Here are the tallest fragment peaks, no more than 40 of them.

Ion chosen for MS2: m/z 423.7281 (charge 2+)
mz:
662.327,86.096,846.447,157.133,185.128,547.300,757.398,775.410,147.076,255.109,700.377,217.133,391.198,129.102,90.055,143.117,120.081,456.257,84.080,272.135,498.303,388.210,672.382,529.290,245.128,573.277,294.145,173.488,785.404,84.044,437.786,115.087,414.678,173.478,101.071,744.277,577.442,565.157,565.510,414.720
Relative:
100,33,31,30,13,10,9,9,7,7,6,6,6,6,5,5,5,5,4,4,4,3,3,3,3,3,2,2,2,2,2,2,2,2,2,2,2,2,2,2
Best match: ALDRPFGA (confident)
PTMs: none; Formula: C38H59N11O11; Mass error: +2.5 ppm; Share of listed intensity explained: 84%; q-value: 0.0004; Protein match: 182 kDa tankyrase-1-binding protein (TNKS1BP1, Q9C0C2); Organism: Homo sapiens; Precursor neutral mass: 845.442 Da
Assigned peaks:
y6 662.327
imm. L/I 86.096
parent 846.447
a2 157.133
b2 185.128
y5 547.300
b7 757.398
y7 775.410
y2 147.076
b6 700.377
int PF-CO 217.133
y4 391.198
y1 90.055
imm. F 120.081
b4 456.257
int DR 272.135
y7²⁺ 388.210
a6 672.382
int PF 245.128
y3 294.145
parent-H2O²⁺ 414.720

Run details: Sampled organism(s): Homo sapiens. Sample conditions: run type: fraction series; strain: SK-N-MC expressing HLA-A*02:01; material: cells; health: Ewing sarcoma; treatment: untreated; extract: HLA class I peptides (bb7.2 immunoprecipitation); fraction: 6. Measurement was carried out with no protease digestion. Data were collected on Orbitrap Fusion.